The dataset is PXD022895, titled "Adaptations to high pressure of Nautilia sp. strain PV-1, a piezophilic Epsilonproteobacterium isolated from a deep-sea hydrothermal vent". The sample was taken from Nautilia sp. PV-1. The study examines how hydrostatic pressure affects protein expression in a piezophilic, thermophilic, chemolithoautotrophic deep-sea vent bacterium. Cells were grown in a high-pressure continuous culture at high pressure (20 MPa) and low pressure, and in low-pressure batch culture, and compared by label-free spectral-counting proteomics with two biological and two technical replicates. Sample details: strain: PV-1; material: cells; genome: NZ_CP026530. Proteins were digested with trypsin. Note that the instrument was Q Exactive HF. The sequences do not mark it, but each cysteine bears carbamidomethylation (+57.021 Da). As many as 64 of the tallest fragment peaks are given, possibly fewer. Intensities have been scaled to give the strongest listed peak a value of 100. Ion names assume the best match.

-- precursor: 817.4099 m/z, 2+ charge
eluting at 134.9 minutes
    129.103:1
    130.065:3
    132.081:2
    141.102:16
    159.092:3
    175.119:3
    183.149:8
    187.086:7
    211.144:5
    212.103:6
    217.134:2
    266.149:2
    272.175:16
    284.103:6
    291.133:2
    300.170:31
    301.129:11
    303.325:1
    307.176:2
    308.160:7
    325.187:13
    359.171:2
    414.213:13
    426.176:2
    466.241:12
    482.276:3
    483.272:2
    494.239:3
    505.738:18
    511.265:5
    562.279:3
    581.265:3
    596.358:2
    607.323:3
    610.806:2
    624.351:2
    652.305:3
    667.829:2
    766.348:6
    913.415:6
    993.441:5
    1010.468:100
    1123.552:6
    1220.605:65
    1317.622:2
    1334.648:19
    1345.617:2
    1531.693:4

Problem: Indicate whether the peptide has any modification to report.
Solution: No reportable modification.

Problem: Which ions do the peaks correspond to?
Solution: y1 (175.12), y3 (466.24), y4 (581.27), y5 (652.31), y6 (766.35), y7 (913.42), y8 (1010.47), y8^2+ (505.74), y9 (1123.55), y9^2+ (562.28), y10 (1220.61), y10^2+ (610.81), y11 (1334.65), y11^2+ (667.83), b2 (300.17), b3 (414.21), b4 (511.27), b5 (624.35), y8-NH3 (993.44), y11-NH3 (1317.62), b4-NH3 (494.24), b5-NH3 (607.32), a2 (272.18), a4 (483.27), a5 (596.36), int(PL-CO) (183.15), int(PL) (211.14), int(NP) (212.10), int(WN) (301.13), int(NPL) (325.19), int(PFN) (359.17), imm. W (159.09)

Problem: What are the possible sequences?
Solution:
#1 LWNPLPFNADYQR 99%